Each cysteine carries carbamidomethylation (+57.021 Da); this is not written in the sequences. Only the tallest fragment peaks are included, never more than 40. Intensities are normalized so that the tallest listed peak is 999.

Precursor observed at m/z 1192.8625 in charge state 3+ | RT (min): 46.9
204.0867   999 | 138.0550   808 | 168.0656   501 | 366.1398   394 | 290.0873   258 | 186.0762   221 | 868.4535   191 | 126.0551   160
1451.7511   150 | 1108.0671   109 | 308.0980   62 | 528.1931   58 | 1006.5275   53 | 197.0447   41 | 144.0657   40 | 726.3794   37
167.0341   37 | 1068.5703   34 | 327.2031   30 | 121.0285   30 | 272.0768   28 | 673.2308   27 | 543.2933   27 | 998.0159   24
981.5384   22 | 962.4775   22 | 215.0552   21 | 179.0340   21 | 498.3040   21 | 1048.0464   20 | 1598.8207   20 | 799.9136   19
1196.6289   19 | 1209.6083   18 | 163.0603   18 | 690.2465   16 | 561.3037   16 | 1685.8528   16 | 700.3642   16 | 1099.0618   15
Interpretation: VN(+1564.54)LSFPSAQSLPASDTHLK
Confidence: probable, 90%
Modified residues: an N-glycan of composition HexNAc3Hex4NeuGc1 on N2
Formula: C148H238N28O73
Monoisotopic mass: 3575.5772 Da
Precursor error: -3.2 ppm
Matched intensity: 90%
Bonds covered: 9 of 18
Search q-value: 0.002
Organism: Mus musculus
Neutral mass: 3575.566 Da
Order not shown by the fragments: V1-L3, P6-A8, P12-A13, S14-D15, T16-K19
Identified fragments: 138.0550 HexNAc fragment oxonium | 144.0657 HexNAc fragment oxonium | 168.0656 HexNAc-2H2O oxonium | 186.0762 HexNAc-H2O oxonium | 204.0867 HexNAc oxonium | 290.0873 NeuGc-H2O oxonium | 308.0980 NeuGc oxonium | 327.2031 b3+ | 366.1398 HexHexNAc oxonium | 498.3040 y4+ | 528.1931 Hex2HexNAc oxonium | 543.2933 b5-H2O+ | 561.3037 b5+ | 700.3642 y6+ | 726.3794 y14++ | 799.9136 y15++ | 868.4535 y8+ | 981.5384 y9+ | 1006.5275 Y0++ | 1068.5703 y10+ | 1108.0671 Y1++ | 1196.6289 y11+ | 1209.6083 Y2++ | 1451.7511 y14+ | 1598.8207 y15+ | 1685.8528 y16+

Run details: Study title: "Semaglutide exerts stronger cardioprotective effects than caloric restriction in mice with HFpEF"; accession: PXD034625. Species of origin: Mus musculus. Experimental condition: material: blood plasma. Cleavage enzyme: trypsin. These are HCD spectra.